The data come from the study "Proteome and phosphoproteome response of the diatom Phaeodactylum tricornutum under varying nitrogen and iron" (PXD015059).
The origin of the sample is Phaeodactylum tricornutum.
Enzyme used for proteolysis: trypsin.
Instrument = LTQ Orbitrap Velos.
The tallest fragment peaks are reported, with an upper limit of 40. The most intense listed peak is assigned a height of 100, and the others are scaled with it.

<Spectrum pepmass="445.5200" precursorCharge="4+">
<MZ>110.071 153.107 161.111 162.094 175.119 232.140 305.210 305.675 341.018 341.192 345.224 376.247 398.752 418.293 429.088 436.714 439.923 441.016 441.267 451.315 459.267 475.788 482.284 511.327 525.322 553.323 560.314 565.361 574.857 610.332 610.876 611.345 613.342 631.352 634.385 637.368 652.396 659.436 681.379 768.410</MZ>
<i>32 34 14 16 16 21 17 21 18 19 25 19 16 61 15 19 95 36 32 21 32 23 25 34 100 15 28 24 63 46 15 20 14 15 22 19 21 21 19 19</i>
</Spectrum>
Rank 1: [iTRAQ8plex]-AVALHPGVVATNLGR
Confidence: 0.99
Mods: an iTRAQ 8-plex tag on the N-terminus
Molecular formula: C72[13C]7H135N24[15N]O21
Calculated mass: 1778.0470 Da
Matched intensity: 45%
Bonds covered: 11 of 14
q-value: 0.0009
From protein: Uncharacterized protein (PTTT1_LOCUS16408, A0A8J9X2U7)
Taxon: Phaeodactylum tricornutum
Precursor neutral mass: 1778.051 Da
Stretches of unproven order: V2-L4, P6-G7
Assignments:
175.119	y1+
232.140	y2+
345.224	y3+
459.267	y4+
560.314	y5+
631.352	y6+
376.247	b1+
659.436	b4+
398.752	b5++
475.788	b7++
525.322	b8++
574.857	b9++
613.342	y6-H2O+
441.016	prec-H2O++++
110.071	imm(H)
305.210	cleaved tag
441.267	prec-H2O++++ M+1